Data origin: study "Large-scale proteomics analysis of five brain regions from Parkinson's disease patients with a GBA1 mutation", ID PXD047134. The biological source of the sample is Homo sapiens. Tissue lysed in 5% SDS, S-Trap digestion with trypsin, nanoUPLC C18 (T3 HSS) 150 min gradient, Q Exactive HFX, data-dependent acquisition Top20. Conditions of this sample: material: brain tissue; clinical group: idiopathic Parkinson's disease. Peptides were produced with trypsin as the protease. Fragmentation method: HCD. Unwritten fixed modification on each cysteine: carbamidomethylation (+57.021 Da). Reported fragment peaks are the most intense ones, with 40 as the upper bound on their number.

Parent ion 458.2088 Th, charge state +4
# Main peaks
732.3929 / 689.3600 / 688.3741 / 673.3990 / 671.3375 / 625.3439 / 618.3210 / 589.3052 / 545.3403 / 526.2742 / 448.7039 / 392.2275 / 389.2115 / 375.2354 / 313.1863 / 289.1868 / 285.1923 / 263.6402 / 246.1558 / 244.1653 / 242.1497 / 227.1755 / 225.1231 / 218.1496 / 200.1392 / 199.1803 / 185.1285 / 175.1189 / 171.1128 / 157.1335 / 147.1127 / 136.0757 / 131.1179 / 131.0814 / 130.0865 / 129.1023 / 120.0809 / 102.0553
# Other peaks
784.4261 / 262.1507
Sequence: SAKDSDDEEEVVHVDR
Confidence: fairly confident, 90%
Formula: C73H116N22O33
Precursor error: -0.8 ppm
Explained intensity: 12%
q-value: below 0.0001
Source protein: Syntaxin-1B (STX1B, P61266)
Location: 10-25
Peak identities:
ion	m/z
imm. E	102.0553
a2	131.0814
y1	175.1189
y4^2+	263.6402
y3	389.2115
y4	526.2742
y5	625.3439